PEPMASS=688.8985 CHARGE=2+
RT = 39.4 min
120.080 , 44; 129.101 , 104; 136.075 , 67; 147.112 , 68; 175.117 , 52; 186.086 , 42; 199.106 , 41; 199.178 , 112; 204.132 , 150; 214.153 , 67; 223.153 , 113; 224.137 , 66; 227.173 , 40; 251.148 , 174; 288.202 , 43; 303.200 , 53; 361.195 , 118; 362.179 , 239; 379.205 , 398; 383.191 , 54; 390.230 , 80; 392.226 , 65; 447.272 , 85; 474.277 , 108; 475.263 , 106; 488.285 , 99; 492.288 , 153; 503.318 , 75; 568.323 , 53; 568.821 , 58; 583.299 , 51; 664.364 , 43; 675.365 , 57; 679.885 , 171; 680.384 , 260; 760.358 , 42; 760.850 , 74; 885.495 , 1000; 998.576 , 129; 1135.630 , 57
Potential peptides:
  QLHIPLGDISVGK | very high, 99%
Modifications: none
Theoretical neutral mass: 1375.7823 Da
Mass error: +0.1 ppm
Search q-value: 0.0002
Order taken from the database: Q1-L2, P5-L6, G7-D8
Explained peaks:
120.080 , 44 [unassigned]; 129.101 , 104 [y1-H2O]; 136.075 , 67 [unassigned]; 147.112 , 68 [y1]; 175.117 , 52 [unassigned]; 186.086 , 42 [unassigned]; 199.106 , 41 [unassigned]; 199.178 , 112 [unassigned]; 204.132 , 150 [y2]; 214.153 , 67 [a2]; 223.153 , 113 [int(LH-CO)]; 224.137 , 66 [b2-H2O]; 227.173 , 40 [unassigned]; 251.148 , 174 [int(LH)]; 288.202 , 43 [unassigned]; 303.200 , 53 [y3]; 361.195 , 118 [b3-H2O]; 362.179 , 239 [b3-NH3]; 379.205 , 398 [b3]; 383.191 , 54 [int(PLGD)]; 390.230 , 80 [y4]; 392.226 , 65 [unassigned]; 447.272 , 85 [unassigned]; 474.277 , 108 [b4-H2O]; 475.263 , 106 [b4-NH3]; 488.285 , 99 [unassigned]; 492.288 , 153 [b4]; 503.318 , 75 [y5]; 568.323 , 53 [y11++]; 568.821 , 58 [y11++ isotope]; 583.299 , 51 [int(PLGDIS)]; 664.364 , 43 [unassigned]; 675.365 , 57 [y7]; 679.885 , 171 [precursor-H2O++]; 680.384 , 260 [precursor-NH3++]; 760.358 , 42 [unassigned]; 760.850 , 74 [unassigned]; 885.495 , 1000 [y9]; 998.576 , 129 [y10]; 1135.630 , 57 [y11]

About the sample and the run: The peptides come from proteins digested with trypsin. How were the spectra acquired? On Orbitrap Exploris 480, using HCD.